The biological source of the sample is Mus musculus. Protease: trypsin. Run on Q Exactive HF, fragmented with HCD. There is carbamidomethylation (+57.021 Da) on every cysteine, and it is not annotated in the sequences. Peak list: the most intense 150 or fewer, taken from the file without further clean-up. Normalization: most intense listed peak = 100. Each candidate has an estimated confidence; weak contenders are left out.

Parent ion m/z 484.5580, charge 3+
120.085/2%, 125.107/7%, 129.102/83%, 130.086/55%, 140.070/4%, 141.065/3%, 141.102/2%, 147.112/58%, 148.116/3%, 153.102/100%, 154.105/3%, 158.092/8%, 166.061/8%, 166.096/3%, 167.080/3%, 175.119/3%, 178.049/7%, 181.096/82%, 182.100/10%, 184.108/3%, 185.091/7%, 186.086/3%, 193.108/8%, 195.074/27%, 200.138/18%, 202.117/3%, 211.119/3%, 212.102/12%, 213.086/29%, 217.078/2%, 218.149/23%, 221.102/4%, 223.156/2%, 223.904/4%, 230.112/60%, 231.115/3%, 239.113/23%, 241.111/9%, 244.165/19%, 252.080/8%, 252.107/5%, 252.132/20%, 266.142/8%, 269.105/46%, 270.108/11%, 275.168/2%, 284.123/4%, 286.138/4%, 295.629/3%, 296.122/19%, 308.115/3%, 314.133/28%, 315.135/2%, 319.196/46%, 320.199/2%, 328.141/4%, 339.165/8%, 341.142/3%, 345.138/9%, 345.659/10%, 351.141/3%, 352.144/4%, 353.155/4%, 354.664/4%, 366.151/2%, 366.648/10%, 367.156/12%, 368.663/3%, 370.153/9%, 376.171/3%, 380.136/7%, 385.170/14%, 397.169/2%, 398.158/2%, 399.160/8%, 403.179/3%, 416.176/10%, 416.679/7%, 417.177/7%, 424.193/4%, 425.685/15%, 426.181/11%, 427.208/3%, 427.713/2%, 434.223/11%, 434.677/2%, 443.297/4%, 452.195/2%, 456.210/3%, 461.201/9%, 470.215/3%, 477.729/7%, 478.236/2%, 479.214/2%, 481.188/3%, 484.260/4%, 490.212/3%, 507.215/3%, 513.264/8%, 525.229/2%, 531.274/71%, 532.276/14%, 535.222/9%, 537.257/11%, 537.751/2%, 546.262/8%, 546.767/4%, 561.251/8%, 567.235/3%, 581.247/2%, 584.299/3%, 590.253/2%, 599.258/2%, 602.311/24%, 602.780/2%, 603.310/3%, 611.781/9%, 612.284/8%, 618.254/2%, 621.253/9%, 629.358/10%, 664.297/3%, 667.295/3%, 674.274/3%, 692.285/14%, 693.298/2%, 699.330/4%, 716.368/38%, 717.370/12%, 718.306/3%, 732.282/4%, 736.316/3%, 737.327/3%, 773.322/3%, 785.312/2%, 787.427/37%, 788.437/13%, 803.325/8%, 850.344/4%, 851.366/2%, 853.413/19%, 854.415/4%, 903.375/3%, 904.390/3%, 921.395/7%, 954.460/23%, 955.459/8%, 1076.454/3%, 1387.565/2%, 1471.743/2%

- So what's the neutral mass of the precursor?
  It is 1450.652 Da, since (m/z − 1.00728) × 3 gives that value.

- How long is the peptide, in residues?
  13 amino acid residues.

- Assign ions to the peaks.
  y1-H2O (129.102); y1-NH3 (130.086); y1 (147.112); y1 13C (148.116); internal NA-CO (158.092); internal NA (186.086); y2-H2O (200.138); a2 (202.117); internal HT-CO (211.119); b2-H2O (212.102); b2-NH3 (213.086); y2 (218.149); internal HT-H2O (221.102); b2 (230.112); b2 13C (231.115); internal HT (239.113); internal MH-CO (241.111); internal HN (252.107); y5++ (266.142); internal MH (269.105); internal MH 13C (270.108); internal APD (284.123); internal PDT-H2O (296.122); internal PDT (314.133); internal PDT 13C (315.135); y3 (319.196); y3 13C (320.199); internal MHT-H2O (352.144); internal THN (353.155); b6++ (368.663); internal MHT (370.153); internal HTH (376.171); internal APDT (385.170); internal THNA (424.193); b7++ (425.685); y8++ (427.208); y8++ 13C (427.713); y4 (434.223); b8-H2O++ (452.195); b8++ (461.201); y9++ (477.729); b4-NH3 (481.188); internal HTHN (490.212); internal MHTH (507.215); y5-H2O (513.264); y5 (531.274); y5 13C (532.276); y10-H2O++ (537.257); y10-NH3++ (537.751); y10++ (546.262); y10++ 13C (546.767); b10++ (567.235); b5-H2O (581.247); y6-H2O (584.299); b5 (599.258); y6 (602.311); y11-H2O++ (602.780); y6 13C (603.310); y11++ (611.781); y11++ 13C (612.284); y12-NH3++ (667.295); y7-NH3 (699.330); b6-H2O (718.306); b6 (736.316); y8 (853.413); y8 13C (854.415); b8 (921.395); y9 (954.460); y9 13C (955.459)

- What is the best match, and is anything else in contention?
  TQMHTHNAPDTAK (prob. 99%)

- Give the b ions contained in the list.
  b2, b5, b6, b7, b8 and b10.

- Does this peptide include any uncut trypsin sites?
  None present.

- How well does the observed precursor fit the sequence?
  Theoretical m/z 484.5614; mass error -7.0 ppm.

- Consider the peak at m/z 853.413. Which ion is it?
  m/z 853.413 = y8; the last 8 residues (HNAPDTAK), charge 1+.